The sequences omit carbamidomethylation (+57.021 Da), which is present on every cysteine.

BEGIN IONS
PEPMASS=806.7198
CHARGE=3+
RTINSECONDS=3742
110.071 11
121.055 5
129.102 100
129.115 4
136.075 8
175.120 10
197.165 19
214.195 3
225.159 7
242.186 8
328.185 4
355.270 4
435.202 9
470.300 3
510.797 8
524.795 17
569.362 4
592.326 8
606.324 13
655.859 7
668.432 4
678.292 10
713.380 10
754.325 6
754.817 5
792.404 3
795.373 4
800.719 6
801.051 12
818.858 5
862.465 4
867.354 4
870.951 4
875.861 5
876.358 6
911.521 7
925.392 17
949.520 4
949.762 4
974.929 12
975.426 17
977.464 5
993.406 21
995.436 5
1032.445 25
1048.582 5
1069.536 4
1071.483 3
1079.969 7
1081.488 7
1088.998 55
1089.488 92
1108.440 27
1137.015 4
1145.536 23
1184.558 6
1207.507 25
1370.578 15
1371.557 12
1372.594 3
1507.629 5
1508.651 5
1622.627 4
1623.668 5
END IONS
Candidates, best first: {"KIIDVVQDHYVDWEQDMER": "very strong"}
Modified residues: none
Calculated monoisotopic mass: 2417.1322 Da
Precursor error: +2.2 ppm
Explained intensity: 58%
Cleavages seen: 14 of 18
From protein: LEM domain-containing protein 2 (Lemd2, Q6DVA0)
Residues: 425-443
Annotation:
* 110.071 = imm. H
* 129.115 = imm. R
* 136.075 = imm. Y
* 175.120 = y1
* 214.195 = a2
* 225.159 = b2-NH3
* 242.186 = b2
* 328.185 = int(IDV)
* 355.270 = b3
* 435.202 = y3
* 470.300 = b4
* 524.795 = b9++
* 569.362 = b5
* 606.324 = b10++
* 655.859 = b11++
* 668.432 = b6
* 678.292 = y5
* 713.380 = b12++
* 754.325 = y11++
* 800.719 = parent-H2O+++
* 801.051 = parent-NH3+++
* 867.354 = y13-NH3++
* 875.861 = y13++
* 876.358 = y13++ isotope
* 911.521 = b8
* 925.392 = y14++
* 974.929 = y15++
* 975.426 = y15++ isotope
* 993.406 = y7
* 1032.445 = y16++
* 1048.582 = b9
* 1079.969 = y17-H2O++
* 1088.998 = y17++
* 1108.440 = y8
* 1137.015 = y18-NH3++
* 1145.536 = y18++
* 1207.507 = y9
* 1370.578 = y10
* 1507.629 = y11

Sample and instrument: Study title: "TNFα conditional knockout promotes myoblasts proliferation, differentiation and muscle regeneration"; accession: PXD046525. Sample source (organism): Mus musculus. The study asks how loss of TNFα in muscle affects myoblast differentiation and which proteins in the TNFα pathway change. Primary myoblasts from floxed control and TNFα conditional knockout mice were differentiated for 2 days, and their nuclear and cytoplasmic proteins were profiled separately. Recorded for this sample: material: primary myoblasts; genotype: floxed control (Tnf flox); time: 2 days differentiation; extract: nuclear protein fraction. Proteins were cut into peptides with trypsin. Spectra were acquired by HCD fragmentation; the instrument was Orbitrap Exploris 480.